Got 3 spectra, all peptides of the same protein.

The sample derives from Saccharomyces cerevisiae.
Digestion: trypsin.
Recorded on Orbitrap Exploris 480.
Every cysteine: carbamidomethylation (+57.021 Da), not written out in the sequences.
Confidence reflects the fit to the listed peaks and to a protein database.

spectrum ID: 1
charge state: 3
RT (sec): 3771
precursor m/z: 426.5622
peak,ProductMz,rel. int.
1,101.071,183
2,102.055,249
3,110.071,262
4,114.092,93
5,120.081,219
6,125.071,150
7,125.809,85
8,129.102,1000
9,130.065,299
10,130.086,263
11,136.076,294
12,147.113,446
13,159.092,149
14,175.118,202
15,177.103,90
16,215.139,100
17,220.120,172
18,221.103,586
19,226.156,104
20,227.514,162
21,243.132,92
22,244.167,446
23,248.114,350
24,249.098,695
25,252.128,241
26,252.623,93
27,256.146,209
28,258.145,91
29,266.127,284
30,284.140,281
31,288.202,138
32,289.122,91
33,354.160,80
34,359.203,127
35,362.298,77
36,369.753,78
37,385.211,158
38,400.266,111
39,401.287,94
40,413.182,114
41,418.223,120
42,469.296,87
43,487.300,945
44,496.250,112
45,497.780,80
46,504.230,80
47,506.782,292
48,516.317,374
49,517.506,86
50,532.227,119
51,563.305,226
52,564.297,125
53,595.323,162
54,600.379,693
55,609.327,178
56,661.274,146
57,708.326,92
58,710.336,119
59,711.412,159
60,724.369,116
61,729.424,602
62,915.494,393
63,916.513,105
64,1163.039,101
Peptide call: QHPWELSRPK
How sure: 99%
Other candidates: none
Fragment matches: 147.11 -> y1, 244.17 -> y2, 400.27 -> y3, 487.30 -> y4, 600.38 -> y5, 729.42 -> y6, 915.49 -> y7, 506.78 -> y8²⁺, 266.13 -> b2, 129.10 -> y1-H2O, 130.09 -> y1-NH3, 226.16 -> y2-H2O, 469.30 -> y4-H2O, 711.41 -> y6-H2O, 497.78 -> y8-H2O²⁺, 248.11 -> b2-H2O, 249.10 -> b2-NH3, 532.23 -> b4-NH3, 661.27 -> b5-NH3, 101.07 -> a1, 215.14 -> internal EL-CO, 243.13 -> internal EL, 256.15 -> internal PW-CO, 284.14 -> internal PW, 413.18 -> internal PWE, 102.06 -> immonium E, 110.07 -> immonium H, 159.09 -> immonium W

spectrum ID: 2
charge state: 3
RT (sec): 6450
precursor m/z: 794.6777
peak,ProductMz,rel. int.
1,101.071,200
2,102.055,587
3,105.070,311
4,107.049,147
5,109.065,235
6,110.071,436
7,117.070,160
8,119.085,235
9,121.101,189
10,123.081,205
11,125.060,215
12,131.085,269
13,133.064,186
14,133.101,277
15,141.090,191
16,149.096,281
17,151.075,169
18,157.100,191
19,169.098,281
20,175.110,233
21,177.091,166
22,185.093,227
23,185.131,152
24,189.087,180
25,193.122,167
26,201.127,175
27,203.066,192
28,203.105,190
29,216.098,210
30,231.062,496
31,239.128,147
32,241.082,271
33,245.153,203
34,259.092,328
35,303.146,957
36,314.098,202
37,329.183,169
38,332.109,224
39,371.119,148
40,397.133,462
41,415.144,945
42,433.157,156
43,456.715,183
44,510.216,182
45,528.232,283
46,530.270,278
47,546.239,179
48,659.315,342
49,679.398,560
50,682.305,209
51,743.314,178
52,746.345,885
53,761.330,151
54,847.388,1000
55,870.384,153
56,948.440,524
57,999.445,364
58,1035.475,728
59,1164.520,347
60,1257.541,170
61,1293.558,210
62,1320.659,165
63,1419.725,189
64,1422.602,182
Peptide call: DDTTLNTAQEEESTTSENLHF
How sure: 99%
Other candidates: none
Fragment matches: 303.15 -> y2, 530.27 -> y4, 659.32 -> y5, 746.35 -> y6, 847.39 -> y7, 948.44 -> y8, 1035.48 -> y9, 1164.52 -> y10, 1293.56 -> y11, 1422.60 -> y12, 231.06 -> b2, 332.11 -> b3, 433.16 -> b4, 546.24 -> b5, 761.33 -> b7, 314.10 -> b3-H2O, 415.14 -> b4-H2O, 528.23 -> b5-H2O, 743.31 -> b7-H2O, 203.07 -> a2, 189.09 -> internal ST, 216.10 -> internal NT, 241.08 -> internal EE-H2O, 259.09 -> internal EE, 329.18 -> internal TLN, 101.07 -> immonium Q, 102.06 -> immonium E, 110.07 -> immonium H

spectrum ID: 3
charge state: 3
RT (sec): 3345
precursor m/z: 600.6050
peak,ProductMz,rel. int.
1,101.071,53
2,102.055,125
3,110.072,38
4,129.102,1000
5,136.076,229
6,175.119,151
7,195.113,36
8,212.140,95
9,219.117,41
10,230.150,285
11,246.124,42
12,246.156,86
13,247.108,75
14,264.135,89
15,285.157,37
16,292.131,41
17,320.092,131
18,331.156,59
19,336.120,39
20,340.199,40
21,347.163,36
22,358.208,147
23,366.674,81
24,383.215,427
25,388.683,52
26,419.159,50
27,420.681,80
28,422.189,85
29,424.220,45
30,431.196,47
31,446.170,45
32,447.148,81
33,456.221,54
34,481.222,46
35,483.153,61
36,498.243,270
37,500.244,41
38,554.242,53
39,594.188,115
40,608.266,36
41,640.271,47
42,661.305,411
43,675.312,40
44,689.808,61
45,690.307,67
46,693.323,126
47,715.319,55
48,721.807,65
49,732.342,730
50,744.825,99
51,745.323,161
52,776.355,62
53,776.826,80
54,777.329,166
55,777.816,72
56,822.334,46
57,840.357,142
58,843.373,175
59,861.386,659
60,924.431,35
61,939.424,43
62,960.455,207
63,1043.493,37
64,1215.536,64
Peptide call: TKQYGDM[Oxidation]VEAYDHAR
How sure: 99%
Other candidates: none
Fragment matches: 175.12 -> y1, 246.16 -> y2, 383.22 -> y3, 498.24 -> y4, 661.31 -> y5, 331.16 -> y5²⁺, 732.34 -> y6, 366.67 -> y6²⁺, 861.39 -> y7, 431.20 -> y7²⁺, 960.46 -> y8, 554.24 -> y9²⁺, 640.27 -> y11²⁺, 721.81 -> y12²⁺, 230.15 -> b2, 358.21 -> b3, 693.32 -> b6, 347.16 -> b6²⁺, 840.36 -> b7, 420.68 -> b7²⁺, 939.42 -> b8, 715.32 -> y6-NH3, 843.37 -> y7-H2O, 422.19 -> y7-H2O²⁺, 1043.49 -> y9-CH4SO, 1215.54 -> y11-CH4SO, 689.81 -> y12-CH4SO²⁺, 776.83 -> y13-H2O²⁺, 212.14 -> b2-H2O, 340.20 -> b3-H2O, 675.31 -> b6-H2O, 776.36 -> b7-CH4SO, 264.14 -> internal QY-CO, 292.13 -> internal QY, 320.09 -> internal GDM[Oxidation], 336.12 -> internal YGD, 419.16 -> internal GDM[Oxidation]V, 483.15 -> internal YGDM[Oxidation], 101.07 -> immonium Q, 102.06 -> immonium E, 110.07 -> immonium H, 136.08 -> immonium Y, 690.31 -> y12-CH4SO²⁺ M+1

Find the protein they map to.
Small ribosomal subunit protein mS23 (RSM25, P40496).

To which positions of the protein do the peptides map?
QHPWELSRPK (111-120), TKQYGDMVEAYDHAR (159-173), DDTTLNTAQEEESTTSENLHF (244-264).

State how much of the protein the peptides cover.
46 of 264 residues covered (17%).